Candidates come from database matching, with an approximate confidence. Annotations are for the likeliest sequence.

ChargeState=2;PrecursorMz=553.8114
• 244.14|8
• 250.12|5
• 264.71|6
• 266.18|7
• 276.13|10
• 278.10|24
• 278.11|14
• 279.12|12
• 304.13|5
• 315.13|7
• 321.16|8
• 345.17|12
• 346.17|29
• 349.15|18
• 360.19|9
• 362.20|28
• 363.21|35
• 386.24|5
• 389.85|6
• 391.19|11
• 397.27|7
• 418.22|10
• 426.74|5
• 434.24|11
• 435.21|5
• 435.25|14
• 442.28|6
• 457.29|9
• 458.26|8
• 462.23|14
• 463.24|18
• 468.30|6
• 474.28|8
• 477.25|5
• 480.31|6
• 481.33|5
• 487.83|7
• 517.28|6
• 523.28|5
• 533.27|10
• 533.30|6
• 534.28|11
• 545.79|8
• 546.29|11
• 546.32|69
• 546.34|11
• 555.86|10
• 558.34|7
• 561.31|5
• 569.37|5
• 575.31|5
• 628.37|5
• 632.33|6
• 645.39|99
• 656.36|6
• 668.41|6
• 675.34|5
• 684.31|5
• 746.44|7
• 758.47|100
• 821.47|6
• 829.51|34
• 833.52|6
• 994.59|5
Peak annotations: 250.12 is a3 | 278.11 is b3 | 321.16 is a4 | 345.17 is y3-NH3 | 349.15 is b4 | 362.20 is y3 | 458.26 is y4-NH3 | 462.23 is b5 | 533.30 is a6 | 546.32 is y5 | 561.31 is b6 | 628.37 is y6-NH3 | 632.33 is b7 | 645.39 is y6 | 758.47 is y7 | 829.51 is y8
Proposed sequence: GGYALVAITNK
Match confidence: 0.75
Other possibilities: GGYALVALTNK (0.20)
Mass alone cannot separate the I and L versions.
Observed mass: 1105.608 Da

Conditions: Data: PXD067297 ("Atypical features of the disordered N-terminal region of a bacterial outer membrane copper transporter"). Species sampled: Caulobacter vibrioides NA1000. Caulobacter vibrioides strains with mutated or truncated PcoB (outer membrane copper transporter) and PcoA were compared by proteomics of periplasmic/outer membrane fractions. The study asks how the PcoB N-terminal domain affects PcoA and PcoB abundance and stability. Sample details: strain: NA1000; medium: PYE. The enzyme used for digestion was trypsin. Instrument = timsTOF Pro.